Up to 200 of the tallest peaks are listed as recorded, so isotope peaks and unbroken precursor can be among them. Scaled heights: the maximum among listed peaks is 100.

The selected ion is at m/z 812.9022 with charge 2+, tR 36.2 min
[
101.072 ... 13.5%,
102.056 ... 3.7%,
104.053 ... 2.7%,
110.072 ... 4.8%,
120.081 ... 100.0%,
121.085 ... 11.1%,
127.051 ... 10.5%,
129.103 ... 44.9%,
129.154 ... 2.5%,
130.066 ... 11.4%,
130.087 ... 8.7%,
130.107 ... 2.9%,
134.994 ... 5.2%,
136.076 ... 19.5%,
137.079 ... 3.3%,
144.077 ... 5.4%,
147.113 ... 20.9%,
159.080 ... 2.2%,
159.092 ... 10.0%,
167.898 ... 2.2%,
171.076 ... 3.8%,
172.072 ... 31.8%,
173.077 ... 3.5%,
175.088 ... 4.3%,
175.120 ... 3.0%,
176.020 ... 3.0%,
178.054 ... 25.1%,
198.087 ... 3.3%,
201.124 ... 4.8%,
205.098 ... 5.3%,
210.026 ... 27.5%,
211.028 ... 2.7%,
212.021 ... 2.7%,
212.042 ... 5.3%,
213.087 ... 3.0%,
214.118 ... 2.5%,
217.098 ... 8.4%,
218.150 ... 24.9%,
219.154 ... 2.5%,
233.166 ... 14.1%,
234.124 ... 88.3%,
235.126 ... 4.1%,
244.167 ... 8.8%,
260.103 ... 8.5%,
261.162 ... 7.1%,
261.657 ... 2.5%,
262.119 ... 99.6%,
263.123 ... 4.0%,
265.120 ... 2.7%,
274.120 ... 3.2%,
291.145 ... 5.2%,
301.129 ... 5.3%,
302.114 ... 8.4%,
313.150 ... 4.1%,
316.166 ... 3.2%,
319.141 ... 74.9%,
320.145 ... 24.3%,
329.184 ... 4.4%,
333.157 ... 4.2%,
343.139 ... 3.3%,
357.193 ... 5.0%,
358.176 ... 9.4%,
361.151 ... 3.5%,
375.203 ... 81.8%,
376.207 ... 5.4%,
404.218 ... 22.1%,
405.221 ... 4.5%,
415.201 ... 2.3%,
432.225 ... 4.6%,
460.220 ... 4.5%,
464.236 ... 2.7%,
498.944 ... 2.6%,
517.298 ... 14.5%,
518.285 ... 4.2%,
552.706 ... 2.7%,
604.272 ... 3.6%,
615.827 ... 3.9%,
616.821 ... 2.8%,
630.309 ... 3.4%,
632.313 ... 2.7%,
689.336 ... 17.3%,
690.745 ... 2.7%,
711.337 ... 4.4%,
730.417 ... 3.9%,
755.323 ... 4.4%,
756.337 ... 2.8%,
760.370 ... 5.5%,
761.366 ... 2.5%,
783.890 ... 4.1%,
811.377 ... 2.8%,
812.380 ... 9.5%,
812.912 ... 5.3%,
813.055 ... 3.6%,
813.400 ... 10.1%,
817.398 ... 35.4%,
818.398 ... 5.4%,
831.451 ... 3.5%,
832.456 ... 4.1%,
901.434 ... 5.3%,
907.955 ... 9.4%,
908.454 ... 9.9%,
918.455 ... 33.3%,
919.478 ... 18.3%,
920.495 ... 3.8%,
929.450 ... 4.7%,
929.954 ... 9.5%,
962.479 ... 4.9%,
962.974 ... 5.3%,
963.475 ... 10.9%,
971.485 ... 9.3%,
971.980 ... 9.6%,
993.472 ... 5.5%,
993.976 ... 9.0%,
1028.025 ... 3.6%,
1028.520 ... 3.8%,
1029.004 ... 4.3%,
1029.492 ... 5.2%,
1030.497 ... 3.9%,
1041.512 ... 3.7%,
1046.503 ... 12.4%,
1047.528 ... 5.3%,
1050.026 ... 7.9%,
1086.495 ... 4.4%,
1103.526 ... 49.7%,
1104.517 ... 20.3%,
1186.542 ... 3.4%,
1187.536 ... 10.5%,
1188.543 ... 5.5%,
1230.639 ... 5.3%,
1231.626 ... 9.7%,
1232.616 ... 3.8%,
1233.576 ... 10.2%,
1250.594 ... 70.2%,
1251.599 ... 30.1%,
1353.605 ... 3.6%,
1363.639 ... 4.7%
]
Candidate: NFIFGQTGAGNNWAK - 99%
Modified residues: none; Molecular formula: C74H105N21O21; Theoretical neutral mass: 1623.7794 Da; Precursor mass error: +6.4 ppm; Intensity explained: 55%; Bond coverage: 10 of 14; Taxon: Homo sapiens; Stretches of unproven order: N1-F2, Q6-T7, N11-W13
Fragment matches: 147.113 [y(1)], 218.150 [y(2)], 632.313 [y(5)], 689.336 [y(6)], 760.370 [y(7)], 817.398 [y(8)], 1046.503 [y(10)], 1103.526 [y(11)], 1250.594 [y(12)], 262.119 [b(2)], 375.203 [b(3)], 993.472 [b(10)], 129.103 [y(1)-18], 130.087 [y(1)-17], 201.124 [y(2)-17], 1086.495 [y(11)-17], 1233.576 [y(12)-17], 357.193 [b(3)-18], 358.176 [b(3)-17], 234.124 [a(2)], 144.077 [GN-28 internal], 172.072 [GN internal], 205.098 [FG internal], 233.166 [FI-28 internal], 261.162 [FI internal], 301.129 [NW internal], 333.157 [FGQ internal], 101.072 [imm(Q)], 120.081 [imm(F)], 159.092 [imm(W)], 121.085 [imm(F) isotope], 173.077 [GN internal isotope], 219.154 [y(2) isotope], 235.126 [a(2) isotope], 263.123 [b(2) isotope], 376.207 [b(3) isotope], 818.398 [y(8) isotope], 1251.599 [y(12) isotope]

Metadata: Sample source (organism): Homo sapiens. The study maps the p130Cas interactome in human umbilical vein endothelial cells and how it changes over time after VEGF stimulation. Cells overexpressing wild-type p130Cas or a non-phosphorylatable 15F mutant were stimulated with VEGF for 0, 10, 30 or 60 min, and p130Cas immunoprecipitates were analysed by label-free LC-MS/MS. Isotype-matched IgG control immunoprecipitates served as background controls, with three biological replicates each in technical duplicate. The sample: strain: HUVEC; material: endothelial cell lysate immunoprecipitate; treatment: VEGF; time: 60 min; method: nanoLC-MS/MS Q Exactive, label-free DDA. These are HCD spectra.